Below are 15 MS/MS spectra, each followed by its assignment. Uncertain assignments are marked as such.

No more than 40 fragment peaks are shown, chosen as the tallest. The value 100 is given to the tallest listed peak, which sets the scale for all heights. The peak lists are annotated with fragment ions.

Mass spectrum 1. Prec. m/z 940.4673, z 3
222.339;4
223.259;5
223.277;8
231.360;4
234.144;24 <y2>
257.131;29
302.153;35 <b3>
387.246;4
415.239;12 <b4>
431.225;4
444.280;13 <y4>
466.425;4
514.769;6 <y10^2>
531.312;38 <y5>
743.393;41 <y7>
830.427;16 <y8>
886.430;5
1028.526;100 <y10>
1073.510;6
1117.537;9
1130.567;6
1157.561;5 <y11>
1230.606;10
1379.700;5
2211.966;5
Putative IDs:
  VAMLMLEDTRIELM[Oxidation]EPTSPDSPISK (confidence 0.55)
  VAMLM[Oxidation]LEDTRIELMEPTSPDSPISK (confidence 0.30)
Positional isomers that this scan does not fully resolve.
From protein: Methylmalonyl-CoA epimerase (NVIE_028610, A0A060HPR9)

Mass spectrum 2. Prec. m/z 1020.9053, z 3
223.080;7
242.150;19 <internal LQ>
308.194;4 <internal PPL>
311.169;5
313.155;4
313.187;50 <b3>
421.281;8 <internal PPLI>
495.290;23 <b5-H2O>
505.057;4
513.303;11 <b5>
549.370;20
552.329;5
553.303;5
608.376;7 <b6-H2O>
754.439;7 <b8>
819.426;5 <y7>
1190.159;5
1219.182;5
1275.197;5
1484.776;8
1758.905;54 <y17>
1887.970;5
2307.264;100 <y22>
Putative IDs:
  ALQLSLGAPPLIKPDGANTSIALAMLEVEK (confidence 0.60)

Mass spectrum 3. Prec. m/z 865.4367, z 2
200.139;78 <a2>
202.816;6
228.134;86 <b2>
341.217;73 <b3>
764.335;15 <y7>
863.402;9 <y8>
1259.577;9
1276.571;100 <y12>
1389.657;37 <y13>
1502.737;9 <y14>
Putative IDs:
  NILIGNNQVAC[Carbamidomethyl]ESAAR (confidence 0.90)
Elemental formula: C70H120N24O25S; Calculated mass: 1728.8577 Da; Precursor error: +0.7 ppm; Explained intensity: 97%; From protein: Putative hydroxypyruvate reductase (ttuD, A0A060HNP5)

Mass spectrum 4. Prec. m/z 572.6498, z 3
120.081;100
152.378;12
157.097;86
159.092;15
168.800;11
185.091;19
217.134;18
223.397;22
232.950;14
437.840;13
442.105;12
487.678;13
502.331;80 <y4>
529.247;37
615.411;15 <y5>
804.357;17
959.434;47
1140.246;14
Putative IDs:
  PAAVDYDAIANILTLR (confidence 0.60)

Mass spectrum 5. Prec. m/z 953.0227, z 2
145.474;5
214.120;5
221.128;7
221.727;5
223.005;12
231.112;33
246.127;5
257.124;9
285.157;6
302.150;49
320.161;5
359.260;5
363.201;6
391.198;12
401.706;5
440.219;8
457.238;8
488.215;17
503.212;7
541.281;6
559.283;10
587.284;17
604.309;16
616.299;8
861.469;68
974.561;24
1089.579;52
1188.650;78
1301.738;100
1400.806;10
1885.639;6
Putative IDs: not identified

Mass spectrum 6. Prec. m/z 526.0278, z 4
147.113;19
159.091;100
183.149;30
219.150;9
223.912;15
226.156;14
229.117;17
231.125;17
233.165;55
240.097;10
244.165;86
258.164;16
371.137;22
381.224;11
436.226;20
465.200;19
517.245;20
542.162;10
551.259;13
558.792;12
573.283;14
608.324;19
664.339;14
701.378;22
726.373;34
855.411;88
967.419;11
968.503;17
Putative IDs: no reliable match

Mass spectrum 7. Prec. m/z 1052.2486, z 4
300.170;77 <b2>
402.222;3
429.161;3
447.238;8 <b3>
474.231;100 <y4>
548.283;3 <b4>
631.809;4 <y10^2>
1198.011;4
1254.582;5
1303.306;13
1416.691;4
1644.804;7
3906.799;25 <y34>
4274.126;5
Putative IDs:
  WLFTSESVTEGHPDKVC[Carbamidomethyl]DQISDALLDEFLRQDPDSR (confidence 0.60)

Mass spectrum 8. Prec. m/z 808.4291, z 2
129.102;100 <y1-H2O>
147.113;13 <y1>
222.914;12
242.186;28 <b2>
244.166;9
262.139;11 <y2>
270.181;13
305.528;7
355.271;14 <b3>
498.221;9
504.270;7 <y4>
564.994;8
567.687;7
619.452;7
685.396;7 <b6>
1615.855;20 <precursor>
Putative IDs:
  LKLSDQQVAEIEDK (confidence 0.90)
Elemental formula: C69H118N18O26; Calculated mass: 1614.8465 Da; Precursor error: -1.7 ppm; Explained intensity: 74%; From protein: Translation initiation factor 2 subunit alpha (eIf-2a, A0A060HM31)

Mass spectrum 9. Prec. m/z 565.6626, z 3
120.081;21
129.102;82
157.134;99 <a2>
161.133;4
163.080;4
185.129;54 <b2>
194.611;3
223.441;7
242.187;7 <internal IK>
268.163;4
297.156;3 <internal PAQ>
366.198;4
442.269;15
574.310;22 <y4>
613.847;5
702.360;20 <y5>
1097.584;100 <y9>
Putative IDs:
  ALATIKPAQVQWNVR (confidence 0.90)
Elemental formula: C77H127N23O20; Calculated mass: 1693.9628 Da; Precursor error: +1.9 ppm; Explained intensity: 67%; From protein: Uncharacterized protein (NVIE_025590, A0A060HJW7)

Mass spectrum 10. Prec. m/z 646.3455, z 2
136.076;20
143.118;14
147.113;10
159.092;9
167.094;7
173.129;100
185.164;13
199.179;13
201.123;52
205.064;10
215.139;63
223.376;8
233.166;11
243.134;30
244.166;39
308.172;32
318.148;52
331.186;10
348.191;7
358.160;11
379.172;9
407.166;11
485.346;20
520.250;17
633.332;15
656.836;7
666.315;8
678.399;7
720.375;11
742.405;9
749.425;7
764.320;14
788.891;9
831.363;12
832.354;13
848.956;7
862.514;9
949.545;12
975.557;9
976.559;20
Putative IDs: not identified

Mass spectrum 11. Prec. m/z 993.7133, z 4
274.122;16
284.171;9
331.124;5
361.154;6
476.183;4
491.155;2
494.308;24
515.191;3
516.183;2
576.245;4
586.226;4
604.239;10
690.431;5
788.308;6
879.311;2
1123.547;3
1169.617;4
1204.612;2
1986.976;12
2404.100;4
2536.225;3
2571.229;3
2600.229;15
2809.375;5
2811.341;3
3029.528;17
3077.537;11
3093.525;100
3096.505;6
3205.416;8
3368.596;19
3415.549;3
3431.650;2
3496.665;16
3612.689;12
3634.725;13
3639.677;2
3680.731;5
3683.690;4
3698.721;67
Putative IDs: unknown

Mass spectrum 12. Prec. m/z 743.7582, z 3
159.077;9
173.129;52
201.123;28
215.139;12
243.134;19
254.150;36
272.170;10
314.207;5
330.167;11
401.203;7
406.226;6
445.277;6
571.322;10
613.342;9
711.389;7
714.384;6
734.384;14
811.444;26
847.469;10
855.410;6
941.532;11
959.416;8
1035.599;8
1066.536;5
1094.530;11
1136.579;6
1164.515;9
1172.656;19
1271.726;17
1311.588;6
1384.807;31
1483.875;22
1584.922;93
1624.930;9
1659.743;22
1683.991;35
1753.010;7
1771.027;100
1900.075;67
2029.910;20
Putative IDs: unassigned

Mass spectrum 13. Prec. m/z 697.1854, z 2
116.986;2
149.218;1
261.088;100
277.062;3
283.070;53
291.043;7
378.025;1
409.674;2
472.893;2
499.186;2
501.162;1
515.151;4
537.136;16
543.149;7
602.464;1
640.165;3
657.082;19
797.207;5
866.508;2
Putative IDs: unassigned

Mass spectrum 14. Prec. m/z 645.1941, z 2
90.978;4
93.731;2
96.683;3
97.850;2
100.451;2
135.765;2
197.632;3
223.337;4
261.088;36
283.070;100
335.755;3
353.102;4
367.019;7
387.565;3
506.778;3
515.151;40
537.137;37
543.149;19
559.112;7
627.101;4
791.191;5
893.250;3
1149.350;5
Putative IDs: unassigned

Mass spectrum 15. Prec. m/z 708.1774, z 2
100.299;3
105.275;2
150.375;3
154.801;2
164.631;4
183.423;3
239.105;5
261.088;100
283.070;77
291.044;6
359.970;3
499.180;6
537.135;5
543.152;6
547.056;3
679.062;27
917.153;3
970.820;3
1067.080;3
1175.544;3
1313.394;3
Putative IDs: no confident match

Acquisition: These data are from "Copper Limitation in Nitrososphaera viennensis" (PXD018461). The sample was taken from Nitrososphaera viennensis EN76. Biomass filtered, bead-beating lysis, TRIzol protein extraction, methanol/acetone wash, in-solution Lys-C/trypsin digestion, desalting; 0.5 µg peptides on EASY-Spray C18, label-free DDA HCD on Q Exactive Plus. Proteins were proteolysed with trypsin. What were the spectra measured on? Q Exactive Plus. The software merged each recognised isotope cluster into one peak at charge 1.